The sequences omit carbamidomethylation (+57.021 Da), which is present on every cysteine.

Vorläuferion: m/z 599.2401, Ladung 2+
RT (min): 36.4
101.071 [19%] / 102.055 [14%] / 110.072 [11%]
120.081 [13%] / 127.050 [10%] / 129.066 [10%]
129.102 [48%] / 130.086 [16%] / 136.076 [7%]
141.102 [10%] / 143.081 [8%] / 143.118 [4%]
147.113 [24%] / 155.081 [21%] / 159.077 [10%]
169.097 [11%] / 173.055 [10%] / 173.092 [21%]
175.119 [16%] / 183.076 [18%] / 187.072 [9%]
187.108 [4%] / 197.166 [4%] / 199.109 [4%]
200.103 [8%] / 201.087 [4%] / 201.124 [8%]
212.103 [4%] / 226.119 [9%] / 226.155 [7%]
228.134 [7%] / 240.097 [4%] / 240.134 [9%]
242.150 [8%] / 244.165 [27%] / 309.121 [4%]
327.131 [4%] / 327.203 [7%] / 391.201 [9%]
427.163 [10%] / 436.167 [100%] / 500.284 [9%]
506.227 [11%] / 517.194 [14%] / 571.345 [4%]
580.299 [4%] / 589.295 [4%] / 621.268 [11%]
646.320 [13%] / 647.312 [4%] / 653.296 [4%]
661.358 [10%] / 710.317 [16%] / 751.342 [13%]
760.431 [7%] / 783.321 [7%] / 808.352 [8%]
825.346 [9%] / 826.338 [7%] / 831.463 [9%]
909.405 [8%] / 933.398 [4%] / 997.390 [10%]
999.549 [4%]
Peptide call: EAGDDGFDM(+15.99)PK - 0.99
Elemental formula: C49H72N12O21S
Calculated monoisotopic mass: 1196.4656 Da
Mass error: +0.1 ppm
Explained intensity: 38%
Backbone bonds with an ion: 8 of 10
Protein: RNA helicase (D9Q98_005804, A0A9D4TXJ6)
Residues: 75-85
Organism: Chlorella vulgaris
Measured neutral mass: 1196.466 Da
Residues whose order the peaks leave open: E1-A2, G3-D4
Peaks accounted for:
| m/z | ion |
|---|---|
| 102.06 | a(1) |
| 120.08 | Imm-F |
| 129.10 | y(1)-H2O |
| 130.09 | y(1)-NH3 |
| 147.11 | y(1) |
| 173.09 | a(2) |
| 183.08 | b(2)-H2O |
| 201.09 | b(2) |
| 226.16 | y(2)-H2O |
| 240.10 | b(3)-H2O |
| 244.17 | y(2) |
| 327.20 | y(3)-CH4SO |
| 391.20 | y(3) |
| 506.23 | y(4) |
| 589.30 | y(5)-CH4SO |
| 646.32 | y(6)-CH4SO |
| 653.30 | y(5) |
| 710.32 | y(6) |
| 825.35 | y(7) |
| 933.40 | y(9)-CH4SO |
| 997.39 | y(9) |

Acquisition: The sample was taken from Chlorella vulgaris. Recorded for this sample: material: whole cells; treatment: spark discharge; extract: pellet; time: directly processed. Protease for the digest: trypsin. Note that the data were acquired on Q Exactive with HCD fragmentation.